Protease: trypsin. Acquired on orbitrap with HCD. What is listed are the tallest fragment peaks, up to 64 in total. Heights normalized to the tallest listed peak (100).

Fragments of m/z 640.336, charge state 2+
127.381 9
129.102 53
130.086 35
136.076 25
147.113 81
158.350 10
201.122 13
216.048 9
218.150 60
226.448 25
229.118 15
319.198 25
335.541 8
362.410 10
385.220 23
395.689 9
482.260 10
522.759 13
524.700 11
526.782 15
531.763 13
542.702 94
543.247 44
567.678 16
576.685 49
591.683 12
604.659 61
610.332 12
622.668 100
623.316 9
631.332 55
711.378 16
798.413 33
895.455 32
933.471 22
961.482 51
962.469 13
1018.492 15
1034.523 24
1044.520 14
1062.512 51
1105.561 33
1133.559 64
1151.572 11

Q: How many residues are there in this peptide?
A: It contains 11 residues.

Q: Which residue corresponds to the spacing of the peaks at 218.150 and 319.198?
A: The gap amounts to 101.048; the matching residue is threonine (T) at residue mass 101.048.

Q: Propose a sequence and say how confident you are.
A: VERPQTSYTAK (very strong, 99%)

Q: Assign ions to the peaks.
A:
129.10  y1-18
130.09  y1-17
136.08  imm(Y)
147.11  y1
201.12  a2
218.15  y2
229.12  b2
319.20  y3
385.22  b3
482.26  y4
522.76  b9-18(2+)
531.76  b9(2+)
610.33  b5
631.33  prec-18(2+)
711.38  b6
798.41  b7
895.46  y8
961.48  b8
1034.52  y9-17
1044.52  b9-18
1062.51  b9
1105.56  a10
1133.56  b10

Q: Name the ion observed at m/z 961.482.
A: Peak m/z 961.482 -> b8: the first 8 residues (VERPQTSY), charge 1+.

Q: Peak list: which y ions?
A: y1, y2, y3, y4 and y8.